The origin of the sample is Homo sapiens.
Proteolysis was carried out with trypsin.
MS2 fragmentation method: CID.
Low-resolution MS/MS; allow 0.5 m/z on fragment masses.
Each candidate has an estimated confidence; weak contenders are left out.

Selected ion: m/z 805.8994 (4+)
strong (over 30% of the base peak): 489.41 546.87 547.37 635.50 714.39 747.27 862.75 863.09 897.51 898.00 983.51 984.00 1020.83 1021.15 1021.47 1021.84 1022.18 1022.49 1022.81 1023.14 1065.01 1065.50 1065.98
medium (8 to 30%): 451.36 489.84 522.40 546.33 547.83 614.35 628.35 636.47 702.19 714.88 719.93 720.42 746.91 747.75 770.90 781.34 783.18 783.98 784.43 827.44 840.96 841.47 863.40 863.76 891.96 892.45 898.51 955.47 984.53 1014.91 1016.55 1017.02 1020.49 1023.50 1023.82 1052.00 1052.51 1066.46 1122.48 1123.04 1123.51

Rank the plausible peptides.
VHK(+304.21)EC(+57.02)C(+57.02)HGDLLEC(+57.02)ADDRADLAK(+304.21), probability 0.99

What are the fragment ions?
451.36 y1
522.40 y2
635.50 y3
489.41 y6 2+
719.93 y10 2+
840.96 y12 2+
897.51 y13 2+
955.47 y14 2+
983.51 y15 2+
1052.51 y16 2+
628.35 b7 2+
714.39 b9 2+
770.90 b10 2+
827.44 b11 2+
891.96 b12 2+
1065.01 b15 2+
1122.48 b16 2+
863.09 b19 3+
636.47 y3 isotope

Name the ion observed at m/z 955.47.
m/z 955.47 is identified as y14 2+, representing the last 14 residues (DLLECADDRADLAK), charge 2+.

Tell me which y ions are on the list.
y1, y2, y3, y6, y10, y12, y13, y14, y15 and y16.

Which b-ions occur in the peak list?
b7, b9, b10, b11, b12, b15, b16 and b19.